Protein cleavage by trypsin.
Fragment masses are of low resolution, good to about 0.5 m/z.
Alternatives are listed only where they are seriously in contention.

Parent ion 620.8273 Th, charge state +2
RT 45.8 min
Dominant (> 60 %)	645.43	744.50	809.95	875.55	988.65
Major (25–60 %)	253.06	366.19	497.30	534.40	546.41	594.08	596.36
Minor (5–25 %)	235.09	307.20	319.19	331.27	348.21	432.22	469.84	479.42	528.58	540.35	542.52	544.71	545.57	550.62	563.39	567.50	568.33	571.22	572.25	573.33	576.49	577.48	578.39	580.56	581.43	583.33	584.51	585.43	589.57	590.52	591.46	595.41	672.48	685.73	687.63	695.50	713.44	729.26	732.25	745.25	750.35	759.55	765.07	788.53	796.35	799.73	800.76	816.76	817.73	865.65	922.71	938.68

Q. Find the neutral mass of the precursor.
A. Neutral mass = 2 × (m/z − 1.00728) = 1239.640 Da.

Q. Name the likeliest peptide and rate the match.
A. DHLMVVNLSGR, almost certain

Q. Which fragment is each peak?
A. 235.09: b2-H2O, 253.06: b2, 319.19: y3, 348.21: b3-H2O, 366.19: b3, 432.22: y4, 497.30: b4, 546.41: y5, 563.39: y10++, 568.33: a5, 578.39: b5-H2O, 596.36: b5, 645.43: y6, 695.50: b6, 744.50: y7, 875.55: y8, 988.65: y9

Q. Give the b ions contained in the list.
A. b2, b3, b4, b5 and b6.

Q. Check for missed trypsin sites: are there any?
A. None were missed.

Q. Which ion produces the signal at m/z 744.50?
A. The signal at m/z 744.50 is annotated y7: the last 7 residues (VVNLSGR), charge 1+.